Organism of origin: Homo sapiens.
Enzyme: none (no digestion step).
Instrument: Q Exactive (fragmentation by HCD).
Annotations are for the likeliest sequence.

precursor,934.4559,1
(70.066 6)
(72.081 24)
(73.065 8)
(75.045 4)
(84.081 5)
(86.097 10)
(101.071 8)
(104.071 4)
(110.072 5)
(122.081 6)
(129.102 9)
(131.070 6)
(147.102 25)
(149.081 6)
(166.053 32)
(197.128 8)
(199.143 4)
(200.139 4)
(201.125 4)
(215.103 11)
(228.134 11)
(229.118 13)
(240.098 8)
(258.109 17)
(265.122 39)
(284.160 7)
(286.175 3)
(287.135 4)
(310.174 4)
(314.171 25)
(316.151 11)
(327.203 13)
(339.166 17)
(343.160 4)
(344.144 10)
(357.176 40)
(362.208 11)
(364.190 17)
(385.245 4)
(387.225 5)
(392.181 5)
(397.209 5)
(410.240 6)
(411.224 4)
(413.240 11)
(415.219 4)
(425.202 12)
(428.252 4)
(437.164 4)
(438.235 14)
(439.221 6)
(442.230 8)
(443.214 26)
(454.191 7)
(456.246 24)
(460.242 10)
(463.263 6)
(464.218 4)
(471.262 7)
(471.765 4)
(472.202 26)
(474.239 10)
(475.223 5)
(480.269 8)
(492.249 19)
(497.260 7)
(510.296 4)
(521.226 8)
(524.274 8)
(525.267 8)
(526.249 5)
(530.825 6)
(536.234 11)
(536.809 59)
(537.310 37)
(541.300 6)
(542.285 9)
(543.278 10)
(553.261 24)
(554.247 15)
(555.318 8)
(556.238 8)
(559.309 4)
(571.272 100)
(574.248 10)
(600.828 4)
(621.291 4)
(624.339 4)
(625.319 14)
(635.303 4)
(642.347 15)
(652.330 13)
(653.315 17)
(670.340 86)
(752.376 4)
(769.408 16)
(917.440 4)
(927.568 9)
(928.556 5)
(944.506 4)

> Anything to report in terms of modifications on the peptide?
Yes, it is modified: oxidation on M8.

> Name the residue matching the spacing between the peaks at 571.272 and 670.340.
Gap of 99.068 observed, consistent with residue mass 99.068 for valine (V).

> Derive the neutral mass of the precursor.
The value is 933.449 Da, the product of (m/z − 1.00728) and 1.

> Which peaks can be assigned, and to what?
166.053 y1+ +M(+15.99), 265.122 y2+ +V, 364.190 y3+ +V, 492.249 y4+ +Q, 621.291 y5+ +E, 215.103 b2+ +VD, 314.171 b3+ +V, 443.214 b4+ +E, 571.272 b5+ +Q, 670.340 b6+ +V, 769.408 b7+ +V, 201.125 y2-CH4SO+, 428.252 y4-CH4SO+, 474.239 y4-H2O+, 475.223 y4-NH3+, 425.202 b4-H2O+, 553.261 b5-H2O+, 554.247 b5-NH3+, 652.330 b6-H2O+, 653.315 b6-NH3+, 752.376 b7-NH3+, 286.175 a3+, 415.219 a4+, 543.278 a5+, 642.347 a6+, 199.143 VV internal, 200.139 QV-CO internal, 228.134 QV internal, 229.118 VE internal, 240.098 EQ-H2O internal, 258.109 EQ internal, 327.203 QVV internal, 339.166 VEQ-H2O internal, 344.144 DVE internal, 357.176 VEQ internal, 456.246 VEQV internal, 472.202 DVEQ internal, 72.081 imm(V), 101.071 imm(Q)

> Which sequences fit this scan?
VDVEQVVM(+15.99)
Posterior probability: 0.99
Alternatives: none

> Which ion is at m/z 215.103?
The ion observed at m/z 215.103 is b2+. It represents the first 2 residues (VD), charge 1+.

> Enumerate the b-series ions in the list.
b2, b3, b4, b5, b6 and b7.

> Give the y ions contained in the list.
y1, y2, y3, y4 and y5.

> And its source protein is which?
Mitotic checkpoint serine/threonine-protein kinase BUB1 (BUB1, O43683), residues 229 to 236.